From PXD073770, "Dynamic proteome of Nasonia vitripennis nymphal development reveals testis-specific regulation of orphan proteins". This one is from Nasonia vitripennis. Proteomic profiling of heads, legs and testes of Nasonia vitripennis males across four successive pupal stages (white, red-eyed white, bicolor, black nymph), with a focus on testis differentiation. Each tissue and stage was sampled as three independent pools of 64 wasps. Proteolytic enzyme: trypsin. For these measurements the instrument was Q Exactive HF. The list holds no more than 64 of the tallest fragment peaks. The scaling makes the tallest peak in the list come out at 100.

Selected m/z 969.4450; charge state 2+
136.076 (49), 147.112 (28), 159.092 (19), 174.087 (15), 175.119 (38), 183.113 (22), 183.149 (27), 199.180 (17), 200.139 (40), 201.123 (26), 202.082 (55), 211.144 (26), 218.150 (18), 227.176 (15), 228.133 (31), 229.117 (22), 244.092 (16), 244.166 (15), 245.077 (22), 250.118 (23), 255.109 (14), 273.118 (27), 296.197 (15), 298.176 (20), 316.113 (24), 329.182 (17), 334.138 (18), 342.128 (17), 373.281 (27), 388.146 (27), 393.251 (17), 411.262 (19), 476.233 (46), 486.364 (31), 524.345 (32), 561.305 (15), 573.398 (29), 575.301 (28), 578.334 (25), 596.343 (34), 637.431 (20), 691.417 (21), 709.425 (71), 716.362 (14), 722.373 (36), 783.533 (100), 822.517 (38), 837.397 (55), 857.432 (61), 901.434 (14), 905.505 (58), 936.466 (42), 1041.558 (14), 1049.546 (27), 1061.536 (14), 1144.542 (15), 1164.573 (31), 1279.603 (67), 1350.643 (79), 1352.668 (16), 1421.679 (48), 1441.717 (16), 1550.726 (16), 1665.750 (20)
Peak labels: 147.11 (y1); 218.15 (y2); 476.23 (y4); 575.30 (y5); 722.37 (y6); 837.40 (y7); 936.47 (y8); 1049.55 (y9); 1164.57 (y10); 1279.60 (y11); 1350.64 (y12); 1421.68 (y13); 1550.73 (y14); 1665.75 (y15); 202.08 (b2); 273.12 (b3); 388.15 (b4); 200.14 (y2-H2O); 201.12 (y2-NH3); 329.18 (y3-H2O); 255.11 (b3-H2O); 174.09 (a2); 316.11 (internal ADE)
Call: NSADEAADDLVDFVEEAK
Est. probability: 0.90
PTMs: none | Calculated mass: 1936.8538 Da | Mass error: +11.2 ppm | Intensity explained: 41% | Cleavages seen: 15 of 17 | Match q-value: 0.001 | Measured neutral mass: 1936.875 Da | Residues the ladder does not order: N1-S2